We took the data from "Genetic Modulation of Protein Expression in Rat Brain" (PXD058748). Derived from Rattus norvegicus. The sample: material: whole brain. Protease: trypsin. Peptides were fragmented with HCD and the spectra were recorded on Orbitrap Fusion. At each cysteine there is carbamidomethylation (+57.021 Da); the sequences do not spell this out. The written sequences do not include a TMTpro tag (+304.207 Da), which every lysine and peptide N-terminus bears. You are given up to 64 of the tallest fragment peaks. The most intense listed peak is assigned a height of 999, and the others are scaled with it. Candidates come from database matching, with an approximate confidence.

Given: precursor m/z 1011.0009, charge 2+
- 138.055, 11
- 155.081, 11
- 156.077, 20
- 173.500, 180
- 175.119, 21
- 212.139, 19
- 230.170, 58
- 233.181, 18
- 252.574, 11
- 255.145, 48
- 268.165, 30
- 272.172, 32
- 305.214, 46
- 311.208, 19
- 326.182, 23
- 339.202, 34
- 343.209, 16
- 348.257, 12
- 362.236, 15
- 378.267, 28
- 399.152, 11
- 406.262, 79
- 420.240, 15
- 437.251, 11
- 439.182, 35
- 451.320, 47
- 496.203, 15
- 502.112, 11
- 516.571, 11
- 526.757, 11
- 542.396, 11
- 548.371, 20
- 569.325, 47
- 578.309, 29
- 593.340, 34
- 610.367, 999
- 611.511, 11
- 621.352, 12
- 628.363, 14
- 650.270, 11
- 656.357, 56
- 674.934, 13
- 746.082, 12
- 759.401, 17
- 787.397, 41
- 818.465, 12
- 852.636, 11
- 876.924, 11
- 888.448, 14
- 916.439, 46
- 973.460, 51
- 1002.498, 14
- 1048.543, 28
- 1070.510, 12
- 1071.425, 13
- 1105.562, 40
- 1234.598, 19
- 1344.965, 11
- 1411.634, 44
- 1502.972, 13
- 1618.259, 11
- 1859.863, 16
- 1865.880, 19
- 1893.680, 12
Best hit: TYSMEGPPEDPGIAPR (0.99)
Modifications: only the fixed ones
Elemental formula: C82[13C]7H138N20[15N]2O29S
Matched intensity: 72%
Annotation:
155.081 internal GP
175.119 y1
255.145 y2-NH3
268.165 internal PGI
272.172 y2
305.214 whole tag
326.182 y3-NH3
339.202 internal PGIA
343.209 y3
378.267 a1
399.152 internal EDPG
406.262 b1
439.182 internal PPED
496.203 internal PEDPG
569.325 b2
593.340 y6-NH3
610.367 y6
628.363 a3
656.357 b3
759.401 a4
787.397 b4
888.448 a5
916.439 b5
973.460 b6
1048.543 y10
1070.510 b7
1105.562 y11
1234.598 y12
1411.634 b10